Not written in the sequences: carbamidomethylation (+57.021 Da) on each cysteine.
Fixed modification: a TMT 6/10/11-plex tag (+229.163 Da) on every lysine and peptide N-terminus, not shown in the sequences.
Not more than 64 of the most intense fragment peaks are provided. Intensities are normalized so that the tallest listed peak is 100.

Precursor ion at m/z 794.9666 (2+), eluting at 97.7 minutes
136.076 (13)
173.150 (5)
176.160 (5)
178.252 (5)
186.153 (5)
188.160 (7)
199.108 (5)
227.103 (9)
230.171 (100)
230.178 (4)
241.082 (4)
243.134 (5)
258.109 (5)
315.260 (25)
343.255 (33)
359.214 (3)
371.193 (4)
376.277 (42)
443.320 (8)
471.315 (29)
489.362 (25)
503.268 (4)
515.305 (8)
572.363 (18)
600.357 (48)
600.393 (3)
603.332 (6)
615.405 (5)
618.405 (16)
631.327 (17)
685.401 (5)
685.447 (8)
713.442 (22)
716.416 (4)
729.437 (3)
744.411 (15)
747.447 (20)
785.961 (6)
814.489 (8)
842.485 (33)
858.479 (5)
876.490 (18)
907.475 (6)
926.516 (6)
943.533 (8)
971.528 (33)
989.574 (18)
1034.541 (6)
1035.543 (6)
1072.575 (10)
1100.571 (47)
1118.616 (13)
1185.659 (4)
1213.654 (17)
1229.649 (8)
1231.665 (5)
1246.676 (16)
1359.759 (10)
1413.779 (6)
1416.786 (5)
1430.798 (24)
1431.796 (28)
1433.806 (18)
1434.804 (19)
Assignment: LQELEEEIK
Estimated confidence: 99%
PTMs: only the fixed ones; Molecular formula: C65[13C]8H123N13[15N]2O23; Precursor error: +3.8 ppm; Matched intensity: 71%; Bond coverage: 8 of 8; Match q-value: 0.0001; Source protein: DNA-directed DNA polymerase (Dhaf_0050, B8FY14); Species: Desulfitobacterium hafniense; Order taken from the database: none
Peak assignments:
136.076 (13) unassigned
173.150 (5) unassigned
176.160 (5) unassigned
178.252 (5) unassigned
186.153 (5) unassigned
188.160 (7) unassigned
199.108 (5) unassigned
227.103 (9) unassigned
230.171 (100) whole tag
230.178 (4) unassigned
241.082 (4) unassigned
243.134 (5) int(EL)
258.109 (5) int(QE)
315.260 (25) a1
343.255 (33) b1
359.214 (3) unassigned
371.193 (4) int(QEL)
376.277 (42) y1
443.320 (8) a2
471.315 (29) b2
489.362 (25) y2
503.268 (4) unassigned
515.305 (8) unassigned
572.363 (18) a3
600.357 (48) b3
600.393 (3) y3-H2O
603.332 (6) unassigned
615.405 (5) unassigned
618.405 (16) y3
631.327 (17) unassigned
685.401 (5) unassigned
685.447 (8) a4
713.442 (22) b4
716.416 (4) unassigned
729.437 (3) y4-H2O
744.411 (15) unassigned
747.447 (20) y4
785.961 (6) parent-H2O^2
814.489 (8) a5
842.485 (33) b5
858.479 (5) y5-H2O
876.490 (18) y5
907.475 (6) unassigned
926.516 (6) unassigned
943.533 (8) a6
971.528 (33) b6
989.574 (18) y6
1034.541 (6) unassigned
1035.543 (6) unassigned
1072.575 (10) a7
1100.571 (47) b7
1118.616 (13) y7
1185.659 (4) a8
1213.654 (17) b8
1229.649 (8) y8-NH3
1231.665 (5) unassigned
1246.676 (16) y8
1359.759 (10) unassigned
1413.779 (6) unassigned
1416.786 (5) unassigned
1430.798 (24) unassigned
1431.796 (28) unassigned
1433.806 (18) unassigned
1434.804 (19) unassigned

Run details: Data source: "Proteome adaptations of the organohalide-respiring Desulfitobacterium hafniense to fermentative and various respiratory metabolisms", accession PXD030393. The material is from Desulfitobacterium hafniense DCB-2. Recorded for this sample: strain: DCB-2; material: cells; extract: OFF-Gel peptide fraction; fraction: 01. Cleavage enzyme: trypsin. Data were collected with HCD fragmentation on Orbitrap Fusion Lumos.